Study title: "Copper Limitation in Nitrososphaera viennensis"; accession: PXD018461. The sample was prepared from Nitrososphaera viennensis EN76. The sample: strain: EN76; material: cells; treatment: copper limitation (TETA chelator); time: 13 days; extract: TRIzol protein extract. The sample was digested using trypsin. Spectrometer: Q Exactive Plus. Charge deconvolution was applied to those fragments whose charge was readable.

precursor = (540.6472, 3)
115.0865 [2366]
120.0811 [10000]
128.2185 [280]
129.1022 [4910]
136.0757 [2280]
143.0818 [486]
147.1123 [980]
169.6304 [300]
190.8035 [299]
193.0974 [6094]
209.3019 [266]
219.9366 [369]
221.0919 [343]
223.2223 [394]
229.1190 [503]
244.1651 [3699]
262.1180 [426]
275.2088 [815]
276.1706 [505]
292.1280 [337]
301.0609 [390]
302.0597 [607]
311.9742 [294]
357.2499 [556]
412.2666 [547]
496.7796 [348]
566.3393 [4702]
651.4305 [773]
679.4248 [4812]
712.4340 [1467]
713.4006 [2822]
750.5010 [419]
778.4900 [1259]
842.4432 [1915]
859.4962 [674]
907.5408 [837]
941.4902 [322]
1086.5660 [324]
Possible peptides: {"[+43.0058]-VLRPGIVEFGSFKK": "strong"}
Molecular formula: C76H122N20O19 | Calculated mass: 1618.9195 Da | Matched intensity: 66% | Cleavages seen: 8 of 13 | From protein: PUA domain containing protein (NVIE_005300, A0A060HMC6) | Species: Nitrososphaera viennensis | Precursor neutral mass: 1618.920 Da
Peak annotations: 115.0865 (a1); 120.0811 (imm(F)); 129.1022 (y1-H2O); 143.0818 (b1); 147.1123 (y1); 229.1190 (internal VE); 275.2088 (y2); 276.1706 (internal FK); 292.1280 (internal FGS); 412.2666 (b3); 566.3393 (b5); 651.4305 (a6); 679.4248 (b6); 713.4006 (y6); 750.5010 (a7); 778.4900 (b7); 842.4432 (y7); 907.5408 (b8)